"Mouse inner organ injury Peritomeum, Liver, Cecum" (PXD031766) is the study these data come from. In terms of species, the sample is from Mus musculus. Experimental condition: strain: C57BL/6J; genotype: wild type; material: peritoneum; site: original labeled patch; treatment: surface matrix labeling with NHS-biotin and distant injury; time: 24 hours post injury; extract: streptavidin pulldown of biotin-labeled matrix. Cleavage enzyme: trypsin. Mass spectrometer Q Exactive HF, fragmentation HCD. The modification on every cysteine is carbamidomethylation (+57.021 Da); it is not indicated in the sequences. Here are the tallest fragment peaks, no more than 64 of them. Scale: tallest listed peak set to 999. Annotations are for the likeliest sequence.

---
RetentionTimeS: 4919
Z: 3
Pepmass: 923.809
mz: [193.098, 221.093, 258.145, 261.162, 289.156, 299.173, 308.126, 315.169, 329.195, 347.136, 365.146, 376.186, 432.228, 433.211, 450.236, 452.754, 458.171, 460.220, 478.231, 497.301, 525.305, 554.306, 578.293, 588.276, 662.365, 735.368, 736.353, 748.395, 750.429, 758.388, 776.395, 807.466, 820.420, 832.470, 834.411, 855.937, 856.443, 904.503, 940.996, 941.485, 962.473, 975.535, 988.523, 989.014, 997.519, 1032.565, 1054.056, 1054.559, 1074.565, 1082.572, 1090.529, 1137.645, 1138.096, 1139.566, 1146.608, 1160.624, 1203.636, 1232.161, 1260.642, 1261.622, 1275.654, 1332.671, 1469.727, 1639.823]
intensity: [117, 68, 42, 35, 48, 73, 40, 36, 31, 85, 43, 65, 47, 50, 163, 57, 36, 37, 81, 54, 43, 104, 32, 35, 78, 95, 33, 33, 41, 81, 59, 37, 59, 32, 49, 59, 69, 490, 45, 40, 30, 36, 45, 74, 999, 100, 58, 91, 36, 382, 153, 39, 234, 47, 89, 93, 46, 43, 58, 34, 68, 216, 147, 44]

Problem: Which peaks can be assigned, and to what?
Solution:
329.195: y3 +GPR
554.306: y6 +GPA
750.429: y8 +PV
904.503: y10 +PG
452.754: y10^2
975.535: y11 +A
1032.565: y12 +G
1160.624: y13 +Q
1275.654: y14 +D
1332.671: y15 +G
1469.727: y16 +H
735.368: y16^2
1639.823: y18 +GL
820.420: y18^2
855.937: y19^2 +A
940.996: y21^2 +GL
997.519: y22^2 +P(ox)
1054.056: y23^2 +L
1082.572: y24^2 +G
1146.608: y25^2 +Q
221.093: b2 +GY
308.126: b3 +S
365.146: b4 +G
478.231: b5 +L
776.395: b8 +QGL
988.523: y22-H2O^2
989.014: y22-NH3^2
1138.096: y25-NH3^2
347.136: b4-H2O
460.220: b5-H2O
588.276: b6-H2O
758.388: b8-H2O
193.098: a2
450.236: a5
258.145: internal SGL
299.173: internal GLQ
525.305: internal P(ox)GLAGL
856.443: y19^2 iso1
1054.559: y23^2 iso1

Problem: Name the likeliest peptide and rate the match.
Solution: GYSGLQGLP(ox)GLAGLHGDQGAPGPVGPAGPR
Match probability: 0.90

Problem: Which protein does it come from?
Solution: Collagen alpha-2(I) chain (Col1a2, Q01149), residues 1030 to 1059.